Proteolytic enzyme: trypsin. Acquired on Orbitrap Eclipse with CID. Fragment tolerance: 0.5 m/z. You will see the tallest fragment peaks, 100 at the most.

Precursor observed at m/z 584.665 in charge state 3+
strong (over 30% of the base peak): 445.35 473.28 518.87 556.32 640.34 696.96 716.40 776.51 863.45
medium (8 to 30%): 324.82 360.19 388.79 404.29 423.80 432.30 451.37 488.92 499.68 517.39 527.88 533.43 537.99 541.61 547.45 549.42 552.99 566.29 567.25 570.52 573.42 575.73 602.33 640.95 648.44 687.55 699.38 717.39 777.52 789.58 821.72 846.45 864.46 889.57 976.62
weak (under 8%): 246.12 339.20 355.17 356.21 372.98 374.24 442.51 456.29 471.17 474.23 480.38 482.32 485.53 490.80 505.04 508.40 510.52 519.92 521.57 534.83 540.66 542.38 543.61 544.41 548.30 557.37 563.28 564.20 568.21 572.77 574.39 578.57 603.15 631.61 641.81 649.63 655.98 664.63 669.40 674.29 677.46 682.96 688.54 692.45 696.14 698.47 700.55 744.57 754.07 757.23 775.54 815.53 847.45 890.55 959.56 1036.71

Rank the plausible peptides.
#1 (tmtpro)-VLMQLFNEINAR (confidence 0.99)

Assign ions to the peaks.
246.12 [y2+] | 360.19 [y3+] | 404.29 [b1+] | 432.30 [y7++] | 445.35 [b5++] | 456.29 [y4-NH3+] | 473.28 [y4+] | 474.23 [y4+ isotope] | 488.92 [y8++] | 517.39 [b2+] | 518.87 [b6++] | 552.99 [y9++] | 575.73 [b7++] | 602.33 [y5+] | 603.15 [y5+ isotope] | 640.34 [b8++] | 648.44 [b3+] | 649.63 [b3+ isotope] | 696.96 [b9++] | 699.38 [y6-NH3+] | 700.55 [y6-NH3+ isotope] | 716.40 [y6+] | 717.39 [y6+ isotope] | 776.51 [b4+] | 777.52 [b4+ isotope] | 789.58 [b11++] | 846.45 [y7-NH3+] | 847.45 [y7-NH3+ isotope] | 863.45 [y7+] | 864.46 [y7+ isotope] | 889.57 [b5+] | 890.55 [b5+ isotope] | 976.62 [y8+] | 1036.71 [b6+]